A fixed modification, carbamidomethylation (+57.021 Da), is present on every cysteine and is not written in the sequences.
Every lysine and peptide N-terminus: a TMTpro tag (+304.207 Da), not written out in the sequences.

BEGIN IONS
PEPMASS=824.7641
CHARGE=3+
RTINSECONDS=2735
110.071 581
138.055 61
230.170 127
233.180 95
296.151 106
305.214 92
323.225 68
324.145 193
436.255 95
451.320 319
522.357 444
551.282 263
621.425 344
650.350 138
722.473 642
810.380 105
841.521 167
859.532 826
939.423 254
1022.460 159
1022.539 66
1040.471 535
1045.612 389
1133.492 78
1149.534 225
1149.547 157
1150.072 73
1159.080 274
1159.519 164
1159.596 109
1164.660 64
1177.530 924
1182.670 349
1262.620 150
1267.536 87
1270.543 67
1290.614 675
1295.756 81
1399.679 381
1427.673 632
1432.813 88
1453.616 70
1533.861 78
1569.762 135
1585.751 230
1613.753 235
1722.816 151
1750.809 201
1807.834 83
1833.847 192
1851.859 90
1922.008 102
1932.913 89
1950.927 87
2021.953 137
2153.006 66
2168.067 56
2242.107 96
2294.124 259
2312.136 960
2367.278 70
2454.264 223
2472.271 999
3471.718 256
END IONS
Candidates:
#1 MDVCETHLHWHTVAK, 0.99
Monoisotopic mass: 2471.2699 Da
Mass error: +0.2 ppm
Matched intensity: 77%
Bond coverage: 14 of 14
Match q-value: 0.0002
From protein: Amyloid-beta precursor protein (App, P08592)
Location: 141-155
Taxon: Rattus norvegicus
Neutral mass: 2471.270 Da
Order taken from the database: none
Peak labels:
m/z 451.320: y1
m/z 522.357: y2
m/z 621.425: y3
m/z 722.473: y4
m/z 859.532: y5
m/z 1045.612: y6
m/z 1182.670: y7
m/z 1295.756: y8
m/z 1432.813: y9
m/z 1533.861: y10
m/z 1922.008: y13
m/z 436.255: b1
m/z 551.282: b2
m/z 650.350: b3
m/z 810.380: b4
m/z 939.423: b5
m/z 1040.471: b6
m/z 1177.530: b7
m/z 1290.614: b8
m/z 1427.673: b9
m/z 1613.753: b10
m/z 1750.809: b11
m/z 1851.859: b12
m/z 1950.927: b13
m/z 2021.953: b14
m/z 841.521: y5-H2O
m/z 1164.660: y7-H2O
m/z 1022.460: b6-H2O
m/z 1159.519: b7-H2O
m/z 1833.847: b12-H2O
m/z 1932.913: b13-H2O
m/z 1149.534: a7
m/z 1262.620: a8
m/z 1399.679: a9
m/z 1585.751: a10
m/z 1722.816: a11
m/z 2472.271: precursor
m/z 296.151: int(HW-CO)
m/z 324.145: int(HW)
m/z 110.071: Imm-H
m/z 305.214: intact tag

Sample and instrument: The biological material was derived from Rattus norvegicus. Experimental condition: material: hippocampus; time: aged (70 weeks old at start); tmt mix: ethanol gavage and water gavage rats; fraction: 4. Protease for the digest: trypsin. Spectrometer: Q Exactive HF.